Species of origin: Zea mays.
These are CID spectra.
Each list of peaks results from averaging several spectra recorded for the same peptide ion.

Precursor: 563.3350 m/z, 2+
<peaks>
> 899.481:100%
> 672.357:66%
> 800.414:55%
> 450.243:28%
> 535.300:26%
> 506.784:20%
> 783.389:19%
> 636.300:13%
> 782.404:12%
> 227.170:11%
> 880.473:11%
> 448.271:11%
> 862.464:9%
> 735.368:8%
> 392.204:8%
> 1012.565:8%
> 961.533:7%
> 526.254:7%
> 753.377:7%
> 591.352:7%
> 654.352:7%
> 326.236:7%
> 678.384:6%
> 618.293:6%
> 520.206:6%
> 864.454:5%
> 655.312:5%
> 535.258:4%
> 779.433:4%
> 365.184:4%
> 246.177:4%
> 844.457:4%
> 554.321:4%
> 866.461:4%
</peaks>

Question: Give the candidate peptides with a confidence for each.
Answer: LIVQHSTTVK
Conf.: firm

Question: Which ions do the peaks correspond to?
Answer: b2 = 227.170 | y2 = 246.177 | b3 = 326.236 | int(VQH) = 365.184 | y7-NH3^2+ = 392.204 | y4 = 448.271 | y8^2+ = 450.243 | y9^2+ = 506.784 | y5 = 535.300 | parent-H2O^2+ = 554.321 | b5 = 591.352 | y6-H2O = 654.352 | y6 = 672.357 | b6 = 678.384 | b7 = 779.433 | y7-H2O = 782.404 | y7-NH3 = 783.389 | y7 = 800.414 | b8-H2O = 862.464 | b8 = 880.473 | y8 = 899.481 | b9-H2O = 961.533 | y9 = 1012.565

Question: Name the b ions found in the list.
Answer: b2, b3, b5, b6, b7 and b8.

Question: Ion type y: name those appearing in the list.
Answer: y2, y4, y5, y6, y7, y8 and y9.